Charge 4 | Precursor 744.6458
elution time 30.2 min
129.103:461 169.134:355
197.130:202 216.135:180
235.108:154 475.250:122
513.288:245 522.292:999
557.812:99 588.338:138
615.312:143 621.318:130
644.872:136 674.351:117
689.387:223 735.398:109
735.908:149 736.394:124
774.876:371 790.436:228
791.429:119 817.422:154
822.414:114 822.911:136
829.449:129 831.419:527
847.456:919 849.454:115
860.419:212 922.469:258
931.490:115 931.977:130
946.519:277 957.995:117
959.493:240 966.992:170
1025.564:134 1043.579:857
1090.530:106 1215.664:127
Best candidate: DFSKPVGEVMTKDNLVTAPVGTTLEQAK
Est. probability: 0.99
Lower-ranked matches: none close
Modifications: none | Calculated mass: 2974.5321 Da | Mass error: +7.4 ppm | Intensity explained: 88% | Cleavages seen: 15 of 27 | Protein match: Inosine-5'-monophosphate dehydrogenase (guaB, A0A1M6CIL3) | Residues: 146-173
Ion assignments: 129.103 y1-H2O+; 169.134 PV-CO internal; 197.130 PV internal; 216.135 SK internal; 235.108 a2+; 475.250 y4+; 513.288 y10-H2O++; 522.292 y10++; 557.812 y11++; 588.338 y5+; 621.318 b17+++; 674.351 b6+; 689.387 y6+; 774.876 b14++; 790.436 y7+; 822.414 b15-H2O++; 822.911 b15-NH3++; 829.449 y8-H2O+; 831.419 b15++; 847.456 y8+; 860.419 b8+; 922.469 b17-H2O++; 931.490 a9+; 946.519 y9+; 957.995 b18-H2O++; 959.493 b9+; 966.992 b18++; 1025.564 y10-H2O+; 1043.579 y10+; 1090.530 b10+; 1215.664 y12+

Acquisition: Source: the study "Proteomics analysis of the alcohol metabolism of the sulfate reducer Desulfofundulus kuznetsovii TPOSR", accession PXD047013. Source species: Desulfofundulus sp. TPOSR. Enzymatic digestion was performed using trypsin. Measured on Orbitrap Exploris 480 (HCD).